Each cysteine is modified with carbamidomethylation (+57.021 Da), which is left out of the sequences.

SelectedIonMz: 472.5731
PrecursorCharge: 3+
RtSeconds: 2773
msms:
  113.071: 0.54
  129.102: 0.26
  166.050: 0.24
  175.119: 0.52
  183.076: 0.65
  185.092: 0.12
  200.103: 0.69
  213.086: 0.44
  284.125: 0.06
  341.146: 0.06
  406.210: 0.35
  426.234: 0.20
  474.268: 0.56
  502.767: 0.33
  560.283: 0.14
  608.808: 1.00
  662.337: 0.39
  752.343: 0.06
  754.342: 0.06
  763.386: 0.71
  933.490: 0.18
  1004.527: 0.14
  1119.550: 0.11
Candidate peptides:
1. AQPDAGLTGCAAKR [99%]
Mods: only the fixed ones; Molecular formula: C57H98N20O20S; Error: -0.9 ppm; Matched intensity: 75%; Bonds covered: 7 of 13; Protein's organism: Pseudomonas putida; Precursor neutral mass: 1414.697 Da; Peptide ends: one end was not made by the enzyme; Order not shown by the fragments: A1-Q2, G6-L7, G9-K13
Fragment matches: 175.119 [y1] | 662.337 [y6] | 763.386 [y7] | 933.490 [y9] | 1004.527 [y10] | 502.767 [y10++] | 1119.550 [y11] | 560.283 [y11++] | 608.808 [y12++] | 406.210 [y12+++] | 200.103 [b2] | 183.076 [b2-NH3] | 185.092 [internal-PD-CO] | 213.086 [internal-PD] | 284.125 [internal-PDA] | 341.146 [internal-QPD]

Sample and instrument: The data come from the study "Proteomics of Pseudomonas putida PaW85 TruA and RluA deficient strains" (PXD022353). Organism(s): Pseudomonas putida KT2440. The study asks how loss of the tRNA pseudouridine synthases TruA or RluA changes the proteome of Pseudomonas putida, in relation to an elevated mutation frequency. Wild-type, truA deletion and rluA deletion strains were grown in three independent cultures each to mid-log phase and compared by label-free whole-cell proteomics. Conditions of this sample: strain: PaW85 (KT2440 isogenic); material: whole cells; genotype: rluA deletion; medium: M9 glucose + casamino acids; time: mid-log phase. The proteins had been digested by trypsin. The experiment used LTQ Orbitrap XL as its mass spectrometer.